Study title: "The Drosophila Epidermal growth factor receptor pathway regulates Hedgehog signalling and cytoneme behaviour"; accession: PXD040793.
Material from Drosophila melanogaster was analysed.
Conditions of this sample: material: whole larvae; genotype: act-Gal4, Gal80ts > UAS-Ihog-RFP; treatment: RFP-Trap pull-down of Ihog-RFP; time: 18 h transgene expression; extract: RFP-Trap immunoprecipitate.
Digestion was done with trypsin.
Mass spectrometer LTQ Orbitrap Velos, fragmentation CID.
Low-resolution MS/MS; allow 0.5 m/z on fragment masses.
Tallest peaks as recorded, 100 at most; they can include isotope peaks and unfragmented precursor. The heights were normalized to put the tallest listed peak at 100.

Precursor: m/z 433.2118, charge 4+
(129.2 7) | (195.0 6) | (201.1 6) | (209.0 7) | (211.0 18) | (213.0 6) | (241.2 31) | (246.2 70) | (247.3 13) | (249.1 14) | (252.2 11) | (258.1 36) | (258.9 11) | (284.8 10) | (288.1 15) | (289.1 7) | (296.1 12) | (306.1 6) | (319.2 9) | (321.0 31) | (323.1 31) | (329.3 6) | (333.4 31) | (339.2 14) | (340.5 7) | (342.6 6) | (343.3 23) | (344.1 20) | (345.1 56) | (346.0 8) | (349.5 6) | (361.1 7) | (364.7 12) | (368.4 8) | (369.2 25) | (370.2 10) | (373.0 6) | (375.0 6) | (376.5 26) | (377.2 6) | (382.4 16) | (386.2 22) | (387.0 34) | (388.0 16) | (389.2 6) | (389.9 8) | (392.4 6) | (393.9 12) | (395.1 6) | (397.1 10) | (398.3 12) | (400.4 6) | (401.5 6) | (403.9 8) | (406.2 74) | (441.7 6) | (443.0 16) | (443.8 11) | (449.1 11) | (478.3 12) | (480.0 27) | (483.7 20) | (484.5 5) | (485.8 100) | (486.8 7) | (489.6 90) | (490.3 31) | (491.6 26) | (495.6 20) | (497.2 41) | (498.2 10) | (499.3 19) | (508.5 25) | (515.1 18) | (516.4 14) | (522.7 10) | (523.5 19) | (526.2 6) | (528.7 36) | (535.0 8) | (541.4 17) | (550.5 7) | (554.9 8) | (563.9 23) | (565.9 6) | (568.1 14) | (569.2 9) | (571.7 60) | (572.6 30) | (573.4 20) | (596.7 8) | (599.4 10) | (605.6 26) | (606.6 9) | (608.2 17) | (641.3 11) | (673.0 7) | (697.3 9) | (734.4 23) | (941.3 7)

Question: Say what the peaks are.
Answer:
246.2 → y2
361.1 → y3
508.5 → y9 2+
673.0 → y12 2+
129.2 → y1-H2O
697.3 → b6-H2O
941.3 → b8-H2O
258.1 → b2 or y7 3+
386.2 → b3 or y7 2+
406.2 → y11 3+ or b10 3+
497.2 → b4-H2O or y5-H2O
515.1 → b4 or y5
599.4 → b10-H2O 2+ or y11-H2O 2+
608.2 → b10 2+ or y11 2+

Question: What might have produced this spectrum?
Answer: QEQEAEEDKKPGDVK (secure)

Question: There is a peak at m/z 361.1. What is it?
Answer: m/z 361.1 is identified as y3, representing the last 3 residues (DVK), charge 1+.